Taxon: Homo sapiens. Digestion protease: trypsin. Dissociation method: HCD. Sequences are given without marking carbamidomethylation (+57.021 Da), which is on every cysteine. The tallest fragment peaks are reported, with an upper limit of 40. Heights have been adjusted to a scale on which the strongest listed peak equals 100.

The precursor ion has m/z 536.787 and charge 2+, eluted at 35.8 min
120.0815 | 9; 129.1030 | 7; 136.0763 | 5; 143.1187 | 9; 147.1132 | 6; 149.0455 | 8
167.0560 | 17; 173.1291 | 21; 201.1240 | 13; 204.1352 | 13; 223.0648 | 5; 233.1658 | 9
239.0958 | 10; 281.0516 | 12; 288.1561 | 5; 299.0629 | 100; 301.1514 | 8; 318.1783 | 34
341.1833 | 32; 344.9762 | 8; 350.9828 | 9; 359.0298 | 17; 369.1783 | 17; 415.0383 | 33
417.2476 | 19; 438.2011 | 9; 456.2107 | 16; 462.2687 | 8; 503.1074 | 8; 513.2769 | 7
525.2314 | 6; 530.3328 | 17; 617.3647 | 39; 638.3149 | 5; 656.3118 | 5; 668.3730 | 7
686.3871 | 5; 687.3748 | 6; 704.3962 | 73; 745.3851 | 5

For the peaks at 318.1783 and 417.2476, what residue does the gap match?
Measured gap 99.0693 versus residue mass 99.0684: a match to valine (V).

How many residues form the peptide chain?
Length: 11 residues.

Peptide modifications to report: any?
Yes. Modification(s): cyclisation to pyroglutamate on the N-terminus.

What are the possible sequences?
(pyro)-QSGLSSLVNGK (prob. 99%)

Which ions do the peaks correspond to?
147.1132 [y1] | 204.1352 [y2] | 318.1783 [y3] | 417.2476 [y4] | 530.3328 [y5] | 617.3647 [y6] | 704.3962 [y7] | 369.1783 [b4] | 456.2107 [b5] | 129.1030 [y1-H2O] | 301.1514 [y3-NH3] | 686.3871 [y7-H2O] | 687.3748 [y7-NH3] | 438.2011 [b5-H2O] | 525.2314 [b6-H2O] | 638.3149 [b7-H2O] | 341.1833 [a4] | 173.1291 [LS-CO internal] | 201.1240 [LS internal] | 288.1561 [LSS internal]

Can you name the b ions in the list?
b4 and b5.

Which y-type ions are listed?
y1, y2, y3, y4, y5, y6 and y7.